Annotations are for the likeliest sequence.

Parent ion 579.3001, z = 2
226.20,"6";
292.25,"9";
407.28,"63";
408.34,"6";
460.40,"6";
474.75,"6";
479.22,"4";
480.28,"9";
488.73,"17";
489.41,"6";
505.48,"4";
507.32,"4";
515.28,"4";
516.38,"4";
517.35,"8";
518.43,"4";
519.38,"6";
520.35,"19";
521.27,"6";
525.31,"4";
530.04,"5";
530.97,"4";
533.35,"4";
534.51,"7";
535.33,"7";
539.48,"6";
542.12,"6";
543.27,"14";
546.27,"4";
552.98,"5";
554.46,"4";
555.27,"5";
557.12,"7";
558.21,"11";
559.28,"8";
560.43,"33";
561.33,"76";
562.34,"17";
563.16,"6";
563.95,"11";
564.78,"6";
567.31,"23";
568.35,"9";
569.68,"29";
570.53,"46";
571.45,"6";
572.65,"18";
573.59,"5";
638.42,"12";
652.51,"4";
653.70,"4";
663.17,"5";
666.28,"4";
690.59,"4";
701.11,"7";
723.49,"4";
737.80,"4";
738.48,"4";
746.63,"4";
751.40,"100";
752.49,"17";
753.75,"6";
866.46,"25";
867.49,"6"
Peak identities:
  407.28 y3
  520.35 y4
  738.48 y6
  866.46 y7
  292.25 b2
  567.31 b4
  638.42 b5
  751.40 b6
  570.53 precursor-H2O(2+)
  408.34 y3 13C
  521.27 y4 13C
  568.35 b4 13C
  752.49 b6 13C
  867.49 y7 13C
Match: YQKFALPQY (prob. 98%)
Modified residues: none
Formula: C57H80N12O14
Calculated monoisotopic mass: 1156.5917 Da
Bond coverage: 5 of 8
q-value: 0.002
Source protein: Alpha-S2-casein (CSN1S2, P02663)
Neutral mass: 1156.586 Da
Peptide ends: one end was not made by the enzyme

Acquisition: The sample analysed here came from Borreliella burgdorferi. Recorded for this sample: run type: fraction series; strain: B31-5A4; material: cell lysate; medium: BSK-II medium; extract: glycerol gradient 10-40% fraction; fraction: fraction 1. Cleaved with trypsin. The spectra come from LTQ Orbitrap Velos, and fragmentation was by CID. The fragment scans are low resolution (about ±0.5 m/z).